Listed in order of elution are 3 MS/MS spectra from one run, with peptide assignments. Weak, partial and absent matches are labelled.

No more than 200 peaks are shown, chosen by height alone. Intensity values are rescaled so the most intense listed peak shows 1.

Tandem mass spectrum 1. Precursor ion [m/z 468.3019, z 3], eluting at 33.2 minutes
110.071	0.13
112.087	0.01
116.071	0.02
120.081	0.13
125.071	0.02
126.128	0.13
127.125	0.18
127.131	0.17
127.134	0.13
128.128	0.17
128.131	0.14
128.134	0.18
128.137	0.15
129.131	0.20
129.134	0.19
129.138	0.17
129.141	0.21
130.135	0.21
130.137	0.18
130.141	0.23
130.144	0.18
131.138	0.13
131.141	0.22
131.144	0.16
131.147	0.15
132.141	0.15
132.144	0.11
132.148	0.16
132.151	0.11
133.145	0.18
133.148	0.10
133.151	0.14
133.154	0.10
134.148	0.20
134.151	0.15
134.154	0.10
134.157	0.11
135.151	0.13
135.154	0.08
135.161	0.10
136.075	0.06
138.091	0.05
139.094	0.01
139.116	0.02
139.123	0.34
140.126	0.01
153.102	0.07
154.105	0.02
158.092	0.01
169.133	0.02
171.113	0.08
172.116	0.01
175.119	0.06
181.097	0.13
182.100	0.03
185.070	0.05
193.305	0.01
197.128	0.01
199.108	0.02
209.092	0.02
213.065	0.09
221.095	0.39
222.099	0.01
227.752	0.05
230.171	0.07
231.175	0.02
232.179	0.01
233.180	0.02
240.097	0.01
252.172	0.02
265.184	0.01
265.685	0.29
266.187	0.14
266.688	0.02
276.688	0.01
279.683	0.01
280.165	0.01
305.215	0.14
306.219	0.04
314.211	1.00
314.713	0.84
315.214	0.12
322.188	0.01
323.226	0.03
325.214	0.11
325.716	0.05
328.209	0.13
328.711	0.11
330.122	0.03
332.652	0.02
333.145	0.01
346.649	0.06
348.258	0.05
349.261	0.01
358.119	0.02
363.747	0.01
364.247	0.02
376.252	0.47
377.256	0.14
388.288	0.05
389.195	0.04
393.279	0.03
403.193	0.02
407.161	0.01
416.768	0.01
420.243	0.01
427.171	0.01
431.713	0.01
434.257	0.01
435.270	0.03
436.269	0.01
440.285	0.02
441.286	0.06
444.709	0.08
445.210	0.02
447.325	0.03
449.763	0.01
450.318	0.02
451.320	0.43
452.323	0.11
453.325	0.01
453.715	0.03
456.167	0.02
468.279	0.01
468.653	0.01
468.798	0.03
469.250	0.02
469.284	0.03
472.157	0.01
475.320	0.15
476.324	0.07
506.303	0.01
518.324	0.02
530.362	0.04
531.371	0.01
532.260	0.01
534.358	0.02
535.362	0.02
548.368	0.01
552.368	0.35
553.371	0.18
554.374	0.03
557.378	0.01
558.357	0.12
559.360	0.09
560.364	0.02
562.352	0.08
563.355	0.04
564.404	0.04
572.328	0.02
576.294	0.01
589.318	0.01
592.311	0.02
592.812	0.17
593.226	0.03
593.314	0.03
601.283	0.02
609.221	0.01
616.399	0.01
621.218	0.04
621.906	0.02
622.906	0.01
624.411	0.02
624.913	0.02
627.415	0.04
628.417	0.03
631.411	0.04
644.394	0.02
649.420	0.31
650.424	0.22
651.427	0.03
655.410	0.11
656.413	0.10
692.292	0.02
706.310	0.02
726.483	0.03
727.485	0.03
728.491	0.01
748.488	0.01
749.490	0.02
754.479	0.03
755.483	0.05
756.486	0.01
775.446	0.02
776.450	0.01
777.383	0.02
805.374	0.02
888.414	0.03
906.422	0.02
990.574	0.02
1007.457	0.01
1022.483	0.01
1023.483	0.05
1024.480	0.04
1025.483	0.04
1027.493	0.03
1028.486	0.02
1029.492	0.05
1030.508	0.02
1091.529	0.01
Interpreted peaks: reporter (126.128) | reporter (127.125) | reporter (127.131) | reporter (127.134) | reporter (128.128) | reporter (128.131) | reporter (128.134) | reporter (128.137) | reporter (129.131) | reporter (129.134) | reporter (129.138) | reporter (129.141) | reporter (130.135) | reporter (130.137) | reporter (130.141) | reporter (130.144) | reporter (131.138) | reporter (131.141) | reporter (131.144) | reporter (131.147) | reporter (132.141) | reporter (132.144) | reporter (132.148) | reporter (132.151) | reporter (133.145) | reporter (133.148) | reporter (133.151) | reporter (133.154) | reporter (134.148) | reporter (134.151) | reporter (134.154) | reporter (134.157) | reporter (135.151) | reporter (135.154) | reporter (135.161) | y2^2 (276.688) | int. VT(-18.01)P (280.165) | intact tag (305.215) | intact tag+i (306.219) | y3^2 (325.214) | y3^2+i (325.716) | a1 (348.258) | a1+i (349.261) | b1 (376.252) | b1+i (377.256) | a2 (447.325) | y1 (451.320) | y1+i (452.323) | y1+2i (453.325) | b2 (475.320) | b2+i (476.324) | a3 (530.362) | a3+i (531.371) | y2-H2O (534.358) | y2 (552.368) | y2+i (553.371) | y2+2i (554.374) | b3 (558.357) | b3+i (559.360) | b3+2i (560.364) | a4 (627.415) | a4+i (628.417) | y3-H2O (631.411) | y3 (649.420) | y3+i (650.424) | y3+2i (651.427) | b4 (655.410) | a5 (726.483) | y4 (748.488) | b5 (754.479)
Call: (+304.21)-AVT(-18.01)PVPTK(+304.21) [90%]
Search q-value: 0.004; From protein: La-related protein 1 (LARP1, Q6PKG0)

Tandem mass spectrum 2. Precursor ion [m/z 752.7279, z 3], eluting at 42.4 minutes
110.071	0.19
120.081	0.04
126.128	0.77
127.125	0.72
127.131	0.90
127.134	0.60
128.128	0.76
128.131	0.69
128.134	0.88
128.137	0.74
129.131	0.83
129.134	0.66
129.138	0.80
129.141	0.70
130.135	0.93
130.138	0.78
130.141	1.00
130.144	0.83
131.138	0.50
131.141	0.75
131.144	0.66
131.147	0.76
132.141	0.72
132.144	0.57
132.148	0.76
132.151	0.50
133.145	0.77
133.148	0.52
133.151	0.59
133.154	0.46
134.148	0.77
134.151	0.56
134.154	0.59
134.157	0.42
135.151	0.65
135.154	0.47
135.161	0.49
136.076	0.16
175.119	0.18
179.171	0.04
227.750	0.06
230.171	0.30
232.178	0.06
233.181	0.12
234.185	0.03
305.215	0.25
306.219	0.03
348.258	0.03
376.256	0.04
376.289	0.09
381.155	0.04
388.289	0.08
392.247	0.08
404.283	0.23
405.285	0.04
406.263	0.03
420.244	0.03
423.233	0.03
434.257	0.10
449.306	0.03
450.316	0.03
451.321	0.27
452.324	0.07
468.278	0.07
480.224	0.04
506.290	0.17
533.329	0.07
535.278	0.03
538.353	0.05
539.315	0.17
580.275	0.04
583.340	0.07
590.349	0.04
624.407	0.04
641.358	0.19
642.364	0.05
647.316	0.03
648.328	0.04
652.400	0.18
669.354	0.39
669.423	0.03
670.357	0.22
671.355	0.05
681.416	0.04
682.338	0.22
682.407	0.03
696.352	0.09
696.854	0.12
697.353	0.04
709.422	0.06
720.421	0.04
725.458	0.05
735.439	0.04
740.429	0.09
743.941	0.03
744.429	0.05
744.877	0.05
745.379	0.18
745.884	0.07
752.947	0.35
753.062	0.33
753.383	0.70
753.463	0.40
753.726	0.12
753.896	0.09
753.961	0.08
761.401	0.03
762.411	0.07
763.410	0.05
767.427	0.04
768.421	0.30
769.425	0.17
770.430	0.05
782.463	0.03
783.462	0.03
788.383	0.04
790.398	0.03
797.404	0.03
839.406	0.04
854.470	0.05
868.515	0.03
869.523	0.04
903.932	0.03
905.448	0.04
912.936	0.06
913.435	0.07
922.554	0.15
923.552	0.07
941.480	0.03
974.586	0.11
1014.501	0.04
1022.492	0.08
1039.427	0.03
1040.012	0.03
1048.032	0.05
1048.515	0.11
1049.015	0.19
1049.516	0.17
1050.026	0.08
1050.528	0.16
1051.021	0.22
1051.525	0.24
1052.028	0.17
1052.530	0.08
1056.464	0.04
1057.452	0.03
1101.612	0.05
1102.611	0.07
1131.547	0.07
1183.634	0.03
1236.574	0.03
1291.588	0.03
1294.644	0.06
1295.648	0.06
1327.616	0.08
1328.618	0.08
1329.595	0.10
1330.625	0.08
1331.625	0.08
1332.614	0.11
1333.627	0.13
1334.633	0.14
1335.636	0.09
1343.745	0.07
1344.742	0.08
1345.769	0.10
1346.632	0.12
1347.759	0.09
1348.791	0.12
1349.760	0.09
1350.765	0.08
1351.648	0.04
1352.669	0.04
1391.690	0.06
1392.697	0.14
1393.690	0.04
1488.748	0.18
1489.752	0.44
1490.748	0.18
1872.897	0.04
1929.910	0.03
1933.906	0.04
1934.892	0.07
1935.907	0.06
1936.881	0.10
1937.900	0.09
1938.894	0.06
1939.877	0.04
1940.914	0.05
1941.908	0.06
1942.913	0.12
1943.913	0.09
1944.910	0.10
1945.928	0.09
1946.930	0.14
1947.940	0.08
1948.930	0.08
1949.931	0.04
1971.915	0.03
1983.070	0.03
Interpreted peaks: reporter (126.128) | reporter (127.125) | reporter (127.131) | reporter (127.134) | reporter (128.128) | reporter (128.131) | reporter (128.134) | reporter (128.137) | reporter (129.131) | reporter (129.134) | reporter (129.138) | reporter (129.141) | reporter (130.135) | reporter (130.138) | reporter (130.141) | reporter (130.144) | reporter (131.138) | reporter (131.141) | reporter (131.144) | reporter (131.147) | reporter (132.141) | reporter (132.144) | reporter (132.148) | reporter (132.151) | reporter (133.145) | reporter (133.148) | reporter (133.151) | reporter (133.154) | reporter (134.148) | reporter (134.151) | reporter (134.154) | reporter (134.157) | reporter (135.151) | reporter (135.154) | reporter (135.161) | Y immonium (136.076) | intact tag (305.215) | intact tag+i (306.219) | b1 (392.247) | y1 (451.321) | y1+i (452.324) | b2 (506.290) | a3 (641.358) | a3+i (642.364) | b3 (669.354) | b3+i (670.357) | b3+2i (671.355) | y3 (681.416) | y9^2 (696.352) | y9^2+i (696.854) | y9^2+2i (697.353) | a4 (740.429) | y10^2 (744.877) | b4 (768.421) | b4+i (769.425) | b4+2i (770.430) | y4 (782.463) | y4+i (783.462) | y8 (1294.644) | y8+i (1295.648) | y9 (1391.690) | y10 (1488.748)
Call: (+304.21)-SNYVPPPETYTTEK(+304.21), carrying a sodium ion in place of a proton (+21.982 Da) at an undetermined site [90%]
From protein: UPF0690 protein C1orf52 (C1orf52, Q8N6N3)

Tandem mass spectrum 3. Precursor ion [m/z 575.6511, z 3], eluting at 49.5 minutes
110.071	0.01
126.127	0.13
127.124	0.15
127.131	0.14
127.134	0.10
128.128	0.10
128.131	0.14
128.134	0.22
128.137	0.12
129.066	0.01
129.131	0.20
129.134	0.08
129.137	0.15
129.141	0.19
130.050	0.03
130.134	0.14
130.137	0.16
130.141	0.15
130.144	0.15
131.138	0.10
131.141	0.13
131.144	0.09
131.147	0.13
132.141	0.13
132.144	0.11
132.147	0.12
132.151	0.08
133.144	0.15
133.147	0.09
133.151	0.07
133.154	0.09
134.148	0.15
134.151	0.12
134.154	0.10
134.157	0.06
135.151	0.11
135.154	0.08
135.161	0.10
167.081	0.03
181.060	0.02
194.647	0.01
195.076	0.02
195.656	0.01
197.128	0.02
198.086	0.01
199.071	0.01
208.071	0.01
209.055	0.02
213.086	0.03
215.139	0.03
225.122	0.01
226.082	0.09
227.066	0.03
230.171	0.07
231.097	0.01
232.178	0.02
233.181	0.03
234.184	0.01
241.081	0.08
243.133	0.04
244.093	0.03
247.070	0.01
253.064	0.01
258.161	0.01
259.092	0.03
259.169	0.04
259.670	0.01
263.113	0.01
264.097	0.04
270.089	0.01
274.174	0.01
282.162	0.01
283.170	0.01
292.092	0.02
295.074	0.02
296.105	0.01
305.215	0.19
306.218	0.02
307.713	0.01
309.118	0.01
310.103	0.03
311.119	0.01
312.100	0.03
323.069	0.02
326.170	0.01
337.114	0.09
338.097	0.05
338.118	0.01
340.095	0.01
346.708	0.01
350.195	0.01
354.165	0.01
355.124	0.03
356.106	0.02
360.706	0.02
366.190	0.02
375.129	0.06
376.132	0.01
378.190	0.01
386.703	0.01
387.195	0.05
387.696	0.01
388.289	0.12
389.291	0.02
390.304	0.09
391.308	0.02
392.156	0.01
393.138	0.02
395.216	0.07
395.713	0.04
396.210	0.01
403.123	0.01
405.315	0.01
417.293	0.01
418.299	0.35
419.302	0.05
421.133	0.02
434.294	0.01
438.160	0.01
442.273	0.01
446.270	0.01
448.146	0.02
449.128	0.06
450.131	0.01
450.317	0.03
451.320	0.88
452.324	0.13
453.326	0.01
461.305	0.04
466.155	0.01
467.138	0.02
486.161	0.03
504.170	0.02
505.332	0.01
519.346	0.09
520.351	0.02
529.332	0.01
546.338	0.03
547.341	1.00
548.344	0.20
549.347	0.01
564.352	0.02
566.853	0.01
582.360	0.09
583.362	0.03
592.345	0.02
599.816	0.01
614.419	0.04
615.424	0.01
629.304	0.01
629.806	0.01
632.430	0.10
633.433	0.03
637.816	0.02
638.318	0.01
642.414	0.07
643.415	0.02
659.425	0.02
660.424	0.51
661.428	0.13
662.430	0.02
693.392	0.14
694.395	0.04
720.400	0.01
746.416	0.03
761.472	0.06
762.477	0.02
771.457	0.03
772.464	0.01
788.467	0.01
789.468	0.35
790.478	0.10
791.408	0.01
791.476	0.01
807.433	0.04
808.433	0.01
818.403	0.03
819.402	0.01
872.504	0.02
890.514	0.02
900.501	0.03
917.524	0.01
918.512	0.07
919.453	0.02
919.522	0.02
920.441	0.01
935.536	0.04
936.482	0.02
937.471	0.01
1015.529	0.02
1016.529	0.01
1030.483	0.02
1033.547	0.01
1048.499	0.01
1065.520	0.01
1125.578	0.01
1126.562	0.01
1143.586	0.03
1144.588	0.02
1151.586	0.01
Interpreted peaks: reporter (126.127) | reporter (127.124) | reporter (127.131) | reporter (127.134) | reporter (128.128) | reporter (128.131) | reporter (128.134) | reporter (128.137) | reporter (129.131) | reporter (129.134) | reporter (129.137) | reporter (129.141) | reporter (130.134) | reporter (130.137) | reporter (130.141) | reporter (130.144) | reporter (131.138) | reporter (131.141) | reporter (131.144) | reporter (131.147) | reporter (132.141) | reporter (132.144) | reporter (132.147) | reporter (132.151) | reporter (133.144) | reporter (133.147) | reporter (133.151) | reporter (133.154) | reporter (134.148) | reporter (134.151) | reporter (134.154) | reporter (134.157) | reporter (135.151) | reporter (135.154) | reporter (135.161) | int. N(-17.03)Q-CO (198.086) | int. EN(-17.03)-CO (199.071) | int. EN(-17.03)-H2O (209.055) | int. EL-CO (215.139) | int. EL-H2O (225.122) | int. N(-17.03)Q (226.082) | int. EN(-17.03) (227.066) | int. EE-CO (231.097) | int. EE-H2O (241.081) | int. EL (243.133) | int. EE (259.092) | y2-NH3^2 (283.170) | intact tag (305.215) | intact tag+i (306.218) | int. EN(-17.03)Q-H2O (337.114) | int. EN(-17.03)Q-H2O+i (338.118) | int. EN(-17.03)Q (355.124) | a1 (390.304) | a1+i (391.308) | y4-NH3^2 (395.713) | b1 (418.299) | b1+i (419.302) | y1-NH3 (434.294) | y1 (451.320) | y1+i (452.324) | y1+2i (453.326) | a2 (519.346) | a2+i (520.351) | b2-H2O (529.332) | b2 (547.341) | b2+i (548.344) | b2+2i (549.347) | y2-H2O (564.352) | y2 (582.360) | y2+i (583.362) | a3 (632.430) | a3+i (633.433) | b3-H2O (642.414) | b3-H2O+i (643.415) | b3 (660.424) | b3+i (661.428) | b3+2i (662.430) | y3-NH3 (693.392) | y3-NH3+i (694.395) | a4 (761.472) | a4+i (762.477) | b4-H2O (771.457) | b4-H2O+i (772.464) | b4 (789.468) | b4+i (790.478) | b4+2i (791.476) | y4 (807.433) | y4+i (808.433) | a5 (890.514) | b5-H2O (900.501) | b5 (918.512) | y5-NH3 (919.453) | b5+i (919.522) | y5 (936.482) | b6 (1015.529) | b6+i (1016.529) | y6-NH3 (1048.499) | y6 (1065.520) | b7-H2O (1125.578) | b7-NH3 (1126.562) | b7 (1143.586) | b7+i (1144.588)
Call: (+304.21)-LELEEN(-17.03)QMK(+304.21) [70%] / (+304.21)-LELEENQ(-17.03)MK(+304.21) [5%]
These differ only in where the modification sits.

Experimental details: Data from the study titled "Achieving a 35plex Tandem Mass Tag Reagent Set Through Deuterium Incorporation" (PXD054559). In terms of species, the sample is from Homo sapiens. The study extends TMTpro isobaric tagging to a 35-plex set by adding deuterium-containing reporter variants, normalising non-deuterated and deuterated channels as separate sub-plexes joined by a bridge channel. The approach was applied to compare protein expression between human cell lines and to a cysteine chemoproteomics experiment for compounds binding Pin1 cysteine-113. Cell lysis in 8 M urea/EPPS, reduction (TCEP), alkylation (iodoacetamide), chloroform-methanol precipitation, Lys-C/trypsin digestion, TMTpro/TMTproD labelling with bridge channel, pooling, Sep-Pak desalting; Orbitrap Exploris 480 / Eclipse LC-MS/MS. Recorded for this sample: material: cells. Proteolysis: trypsin. The technique used to fragment the peptides was HCD.